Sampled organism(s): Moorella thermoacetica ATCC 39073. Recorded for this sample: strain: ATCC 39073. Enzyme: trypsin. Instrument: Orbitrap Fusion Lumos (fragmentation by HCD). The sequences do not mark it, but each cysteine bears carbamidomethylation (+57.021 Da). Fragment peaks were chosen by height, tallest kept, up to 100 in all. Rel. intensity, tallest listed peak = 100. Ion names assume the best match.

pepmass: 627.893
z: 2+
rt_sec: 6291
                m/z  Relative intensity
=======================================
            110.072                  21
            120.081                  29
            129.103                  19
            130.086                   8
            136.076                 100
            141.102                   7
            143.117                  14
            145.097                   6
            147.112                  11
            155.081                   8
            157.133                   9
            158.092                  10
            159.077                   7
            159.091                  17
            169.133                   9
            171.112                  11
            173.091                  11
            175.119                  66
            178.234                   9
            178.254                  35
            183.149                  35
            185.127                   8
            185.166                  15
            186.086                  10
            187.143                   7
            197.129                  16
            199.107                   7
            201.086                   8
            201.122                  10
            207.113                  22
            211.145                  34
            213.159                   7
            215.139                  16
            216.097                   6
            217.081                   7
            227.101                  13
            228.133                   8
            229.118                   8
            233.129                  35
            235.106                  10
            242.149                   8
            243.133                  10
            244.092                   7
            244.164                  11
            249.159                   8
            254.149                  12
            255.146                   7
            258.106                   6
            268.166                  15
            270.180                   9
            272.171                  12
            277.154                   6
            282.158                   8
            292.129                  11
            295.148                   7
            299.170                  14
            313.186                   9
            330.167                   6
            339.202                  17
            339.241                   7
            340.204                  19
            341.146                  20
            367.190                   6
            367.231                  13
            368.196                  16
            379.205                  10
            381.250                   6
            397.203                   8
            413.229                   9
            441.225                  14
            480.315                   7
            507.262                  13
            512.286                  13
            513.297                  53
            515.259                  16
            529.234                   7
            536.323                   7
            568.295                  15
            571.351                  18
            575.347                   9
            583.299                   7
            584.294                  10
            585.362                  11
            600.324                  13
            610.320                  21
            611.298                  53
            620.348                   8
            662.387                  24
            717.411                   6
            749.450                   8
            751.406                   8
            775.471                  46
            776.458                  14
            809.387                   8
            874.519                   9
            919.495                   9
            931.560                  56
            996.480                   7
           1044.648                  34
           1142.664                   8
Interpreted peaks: y1 +R at 175.119; y5 at 575.347; y6 +S at 662.387; y7 +L at 775.471; y9 +GV at 931.560; y10 +L at 1044.648; y11²⁺ +P at 571.351; b2 +LP at 211.145; b4 +LG at 381.250; b5 +V at 480.315; y1-NH3 at 158.092; b8-H2O at 749.450; a2 at 183.149; int(PLG) at 268.166; int(LGV) at 270.180
Potential peptides:
- LPLGVLSSLISR, 99%
Chemical formula: C57H103N15O16
Bonds covered: 8 of 11
Observed mass: 1253.771 Da
Order taken from the database: S8-S11